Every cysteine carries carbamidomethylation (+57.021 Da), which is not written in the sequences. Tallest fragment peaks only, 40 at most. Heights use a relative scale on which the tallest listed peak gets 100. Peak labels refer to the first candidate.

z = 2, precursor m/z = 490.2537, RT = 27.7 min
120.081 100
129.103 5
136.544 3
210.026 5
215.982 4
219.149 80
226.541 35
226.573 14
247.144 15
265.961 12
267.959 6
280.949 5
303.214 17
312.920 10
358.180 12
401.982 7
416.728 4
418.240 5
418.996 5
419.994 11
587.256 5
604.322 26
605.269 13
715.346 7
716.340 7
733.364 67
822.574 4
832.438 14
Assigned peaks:
120.081: imm F
129.103: y1-H2O
219.149: a2
247.144: b2
303.214: y2
358.180: b3-H2O
418.240: y3
587.256: int EWDR
604.322: y4
715.346: y5-H2O
716.340: y5-NH3
733.364: y5
832.438: y6
Top candidate: FVEWDRK, 99%
Molecular formula: C46H66N12O12
Calculated mass: 978.4923 Da
Precursor error: +0.5 ppm
Explained intensity: 72%
Bonds covered: 5 of 6
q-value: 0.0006
Observed mass: 978.493 Da
Stretches of unproven order: R6-K7

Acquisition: Experimental condition: organism: Fervidobacterium sp; strain: DSM 21710; genome: CP126500. Protease used: trypsin. Measurements were performed with Orbitrap Exploris 480 as the instrument.